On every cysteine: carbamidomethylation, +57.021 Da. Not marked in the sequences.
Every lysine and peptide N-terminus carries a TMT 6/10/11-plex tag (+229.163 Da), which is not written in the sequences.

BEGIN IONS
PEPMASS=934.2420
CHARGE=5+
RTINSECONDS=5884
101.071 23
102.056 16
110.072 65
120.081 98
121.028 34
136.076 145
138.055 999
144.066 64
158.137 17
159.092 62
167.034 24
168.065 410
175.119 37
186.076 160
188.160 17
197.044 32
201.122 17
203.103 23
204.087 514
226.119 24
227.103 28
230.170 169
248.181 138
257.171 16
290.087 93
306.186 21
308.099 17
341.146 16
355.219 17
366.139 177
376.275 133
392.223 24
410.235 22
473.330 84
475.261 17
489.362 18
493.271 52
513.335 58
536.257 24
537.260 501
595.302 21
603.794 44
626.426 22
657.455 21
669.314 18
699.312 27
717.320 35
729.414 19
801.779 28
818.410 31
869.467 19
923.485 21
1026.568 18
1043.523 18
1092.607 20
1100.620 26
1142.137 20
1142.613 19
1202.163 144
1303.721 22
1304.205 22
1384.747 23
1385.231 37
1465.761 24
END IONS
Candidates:
1) GLGFNLTELAEAEIHK, glycosylated (about 2467 Da of glycan, composition uncertain), probability 0.90
Neutral mass: 4666.174 Da
What each peak is: 102.056 (immonium E), 110.072 (immonium H), 120.081 (immonium F), 138.055 (HexNAc fragment), 144.066 (HexNAc fragment), 168.065 (HexNAc-2H2O), 186.076 (HexNAc-H2O), 204.087 (HexNAc), 230.170 (whole tag), 257.171 (y2++), 366.139 (HexHexNAc), 376.275 (y1+), 513.335 (y2+), 626.426 (y3+), 801.779 (Y1+++), 869.467 (Y2+++), 923.485 (Y3+++), 1026.568 (y7+), 1100.620 (Y0++), 1202.163 (Y1++), 1465.761 (Y4++)

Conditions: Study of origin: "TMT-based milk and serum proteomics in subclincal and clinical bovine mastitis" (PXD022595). The sample derives from Bos taurus. Naturally occurring bovine mastitis was studied by quantifying milk and serum proteome changes in healthy cows, cows with subclinical mastitis and cows with clinical mastitis. Samples from individual cows were TMT sixplex labelled together with a pooled internal standard and analysed by shotgun LC-MS/MS; these runs are the serum sets. Sample details: material: serum. Proteins were digested with trypsin. Mass spectrometer: Q Exactive.